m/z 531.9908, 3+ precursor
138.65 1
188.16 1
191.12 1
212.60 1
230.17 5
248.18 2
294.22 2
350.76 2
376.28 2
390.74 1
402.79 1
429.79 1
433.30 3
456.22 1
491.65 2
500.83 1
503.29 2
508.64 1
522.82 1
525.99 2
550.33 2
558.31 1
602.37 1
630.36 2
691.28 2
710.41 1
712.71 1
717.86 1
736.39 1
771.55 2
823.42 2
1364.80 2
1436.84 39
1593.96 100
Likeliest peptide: [TMT6plex]-K[TMT6plex]LASGEC[Propionamide]K[TMT6plex] 0.90
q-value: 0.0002 | Protein match: Disintegrin and metalloproteinase domain-containing protein 22 (Adam22, Q9R1V6) | Position in protein: 384-391 | Protein's organism: Mus musculus
Interpreted peaks:
ion	m/z
cleaved tag	230.17
b1^2	294.22
b2^2	350.76
y1	376.28
b4^2	429.79
b6^2	522.82
parent-H2O^3	525.99
y2	550.33
y4	736.39
b3	771.55
y5	823.42
parent	1593.96

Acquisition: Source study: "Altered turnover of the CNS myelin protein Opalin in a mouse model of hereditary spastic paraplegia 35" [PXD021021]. In terms of species, the sample is from Mus musculus. The proteins had been digested by trypsin. MS/MS acquired on LTQ Orbitrap Velos. The software merged each recognised isotope cluster into one peak at charge 1.